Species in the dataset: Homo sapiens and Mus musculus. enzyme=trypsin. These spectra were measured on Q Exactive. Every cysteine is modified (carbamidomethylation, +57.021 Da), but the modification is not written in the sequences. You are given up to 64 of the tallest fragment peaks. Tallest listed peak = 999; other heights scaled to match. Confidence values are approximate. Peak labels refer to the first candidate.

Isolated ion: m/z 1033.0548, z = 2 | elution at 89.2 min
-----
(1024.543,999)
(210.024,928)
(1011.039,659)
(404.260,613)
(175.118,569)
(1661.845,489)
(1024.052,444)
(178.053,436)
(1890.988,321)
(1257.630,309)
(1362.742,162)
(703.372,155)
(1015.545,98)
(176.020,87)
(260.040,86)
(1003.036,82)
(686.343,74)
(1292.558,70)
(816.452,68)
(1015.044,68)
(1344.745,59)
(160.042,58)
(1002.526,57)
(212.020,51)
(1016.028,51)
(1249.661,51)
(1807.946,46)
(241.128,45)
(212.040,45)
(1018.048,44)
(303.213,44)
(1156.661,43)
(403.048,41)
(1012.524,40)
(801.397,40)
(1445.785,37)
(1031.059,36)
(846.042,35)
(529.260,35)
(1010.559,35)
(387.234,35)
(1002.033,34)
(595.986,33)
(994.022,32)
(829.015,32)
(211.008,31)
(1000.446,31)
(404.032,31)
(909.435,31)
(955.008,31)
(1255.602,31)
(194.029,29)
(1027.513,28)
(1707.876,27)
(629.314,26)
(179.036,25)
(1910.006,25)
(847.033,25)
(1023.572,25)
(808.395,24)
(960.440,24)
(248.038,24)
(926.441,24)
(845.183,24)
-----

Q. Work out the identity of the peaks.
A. 175.118: y1 +R; 303.213: y2 +K; 404.260: y3 +T; 703.372: y6 +PSD; 816.452: y7 +L; 1156.661: y11; 1344.745: y13 +ST; 1445.785: y14 +T; 1807.946: y17 +TFN; 808.395: b7; 909.435: b8 +T; 1249.661: b12; 1362.742: b13 +L; 1661.845: b16 +PSD; 1890.988: b18 +TK; 387.234: y3-17; 686.343: y6-17; 241.128: b2-17; 1024.052: parent-18(2+); 1024.543: parent-17(2+); 529.260: int. PSDTK

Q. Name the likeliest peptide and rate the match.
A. TRTFNTSTGGLLLPSDTKR (99%)

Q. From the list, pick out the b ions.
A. b7, b8, b12, b13, b16 and b18.